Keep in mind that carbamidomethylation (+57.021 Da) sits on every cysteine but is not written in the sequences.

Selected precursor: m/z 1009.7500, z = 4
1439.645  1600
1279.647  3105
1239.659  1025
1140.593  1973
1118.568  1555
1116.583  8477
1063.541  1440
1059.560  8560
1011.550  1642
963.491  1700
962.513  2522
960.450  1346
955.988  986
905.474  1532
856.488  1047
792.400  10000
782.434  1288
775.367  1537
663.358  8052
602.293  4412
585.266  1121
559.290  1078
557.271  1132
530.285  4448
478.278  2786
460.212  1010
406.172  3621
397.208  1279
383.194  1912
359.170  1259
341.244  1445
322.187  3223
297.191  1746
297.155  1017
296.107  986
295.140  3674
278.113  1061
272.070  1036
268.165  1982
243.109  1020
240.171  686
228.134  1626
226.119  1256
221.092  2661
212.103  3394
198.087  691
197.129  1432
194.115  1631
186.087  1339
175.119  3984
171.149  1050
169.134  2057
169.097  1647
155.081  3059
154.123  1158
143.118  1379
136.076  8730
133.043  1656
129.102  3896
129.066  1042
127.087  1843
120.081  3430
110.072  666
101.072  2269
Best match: YGGQPVPNFPSKLQVEPAVDTSGVQCYGPGIEGQGVFR with an M+1 precursor
Match confidence: 0.85
Intensity explained: 74%
Source protein: Filamin-A (FLNA, P21333)
Location: 1235-1272
Organism: Homo sapiens
Precursor neutral mass: 4034.971 Da (M+1 peak)
Stretches of unproven order: Y1-G2, P5-V6, P7-F9, P10-C26, G33-Q34, G35-V36
Annotation:
792.400 y7
136.076 imm Y
1059.560 y10
1116.583 y11
663.358 y6
530.285 y10^2
602.293 b6
175.119 y1
406.172 b4
120.081 imm F
212.103 PN internal
322.187 y2
1279.647 y12
155.081 GP internal
478.278 y4
221.092 b2
962.513 y9
101.072 imm Q
169.134 PV-28 internal
268.165 PAV internal
383.194 PAVD internal
127.087 GP-28 internal
133.043 imm C(cam)
169.097 PA internal
228.134 QV internal
775.367 y7-17
905.474 y8
197.129 PV internal
960.450 b9
186.087 GQ internal
397.208 VEPA internal
359.170 PNF internal
226.119 QP internal
585.266 b6-17
278.113 b3
243.109 GGQ internal

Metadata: The sample originates from Homo sapiens. Enzyme: trypsin. The fragments were produced by HCD.